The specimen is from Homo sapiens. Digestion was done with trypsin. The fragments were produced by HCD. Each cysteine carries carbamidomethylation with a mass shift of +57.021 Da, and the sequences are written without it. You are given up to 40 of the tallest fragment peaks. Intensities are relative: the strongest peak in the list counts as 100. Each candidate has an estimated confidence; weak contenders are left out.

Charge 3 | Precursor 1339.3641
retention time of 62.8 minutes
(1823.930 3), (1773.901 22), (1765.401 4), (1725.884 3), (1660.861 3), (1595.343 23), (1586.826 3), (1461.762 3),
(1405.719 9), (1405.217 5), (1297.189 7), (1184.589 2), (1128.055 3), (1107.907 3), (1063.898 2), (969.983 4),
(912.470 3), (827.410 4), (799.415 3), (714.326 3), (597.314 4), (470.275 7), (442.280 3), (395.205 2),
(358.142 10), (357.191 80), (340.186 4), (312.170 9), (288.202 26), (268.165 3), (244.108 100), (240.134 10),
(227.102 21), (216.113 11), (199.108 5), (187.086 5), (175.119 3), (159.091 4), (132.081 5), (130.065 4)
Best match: GWLLPEMPGLITDILLSLDDRFLYFSNWLHGDLR [high]
Mods: none
Mass error: -0.0 ppm
Bonds covered: 13 of 33
Stretches of unproven order: G1-W2, P5-E6, P8-L10, T12-D13, I14-D19, R21-L29, H30-D32
What each peak is: 244.108 [b2], 357.191 [b3], 288.202 [y2], 1595.343 [y27^2], 1773.901 [y30^2], 227.102 [int(PE)], 216.113 [a2], 358.142 [int(PEM)], 1405.719 [b13-H2O], 470.275 [b4], 1297.189 [y21^2], 199.108 [int(PE-CO)], 1405.217 [y23^2], 597.314 [y5], 969.983 [y15^2], 340.186 [int(LPE)], 827.410 [b7], 159.091 [imm(W)], 1765.401 [y30-NH3^2], 1461.762 [y24^2], 912.470 [y14^2], 268.165 [int(PGL)], 1660.861 [y28^2], 1586.826 [y27-NH3^2], 175.119 [y1], 442.280 [a4], 799.415 [a7], 1823.930 [y14]